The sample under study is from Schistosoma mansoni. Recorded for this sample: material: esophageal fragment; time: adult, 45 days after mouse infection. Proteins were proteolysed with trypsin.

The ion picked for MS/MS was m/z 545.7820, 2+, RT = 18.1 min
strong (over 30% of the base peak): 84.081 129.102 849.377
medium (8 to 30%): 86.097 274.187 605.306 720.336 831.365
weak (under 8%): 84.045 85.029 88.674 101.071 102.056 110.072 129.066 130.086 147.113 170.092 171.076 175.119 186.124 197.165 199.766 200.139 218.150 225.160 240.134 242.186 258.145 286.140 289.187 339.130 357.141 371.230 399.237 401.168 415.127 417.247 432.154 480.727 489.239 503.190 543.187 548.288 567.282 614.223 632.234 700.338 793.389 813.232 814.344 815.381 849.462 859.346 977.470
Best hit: LKEDGMQAAK
Certainty: 99%
Calculated monoisotopic mass: 1089.5488 Da
Mass error: +0.6 ppm
Backbone bonds with an ion: 9 of 9
Protein: Putative trimeric G-protein alpha o subunit (A0A3Q0KCR4)
Position in protein: 23-32
Stretches of unproven order: none
Interpreted peaks: 84.045 is immonium E-H2O | 84.081 is immonium K-NH3 | 86.097 is immonium L/I | 101.071 is immonium Q | 102.056 is immonium E | 129.102 is y1-H2O+ | 130.086 is y1-NH3+ | 147.113 is y1+ | 200.139 is y2-H2O+ | 218.150 is y2+ | 225.160 is b2-NH3+ | 240.134 is internal KE-H2O | 242.186 is b2+ | 258.145 is internal KE | 289.187 is y3+ | 371.230 is b3+ | 399.237 is y4-H2O+ | 417.247 is y4+ | 432.154 is internal DGMQ | 480.727 is y9-NH3++ | 489.239 is y9++ | 548.288 is y5+ | 605.306 is y6+ | 720.336 is y7+ | 831.365 is y8-H2O+ | 849.377 is y8+ | 977.470 is y9+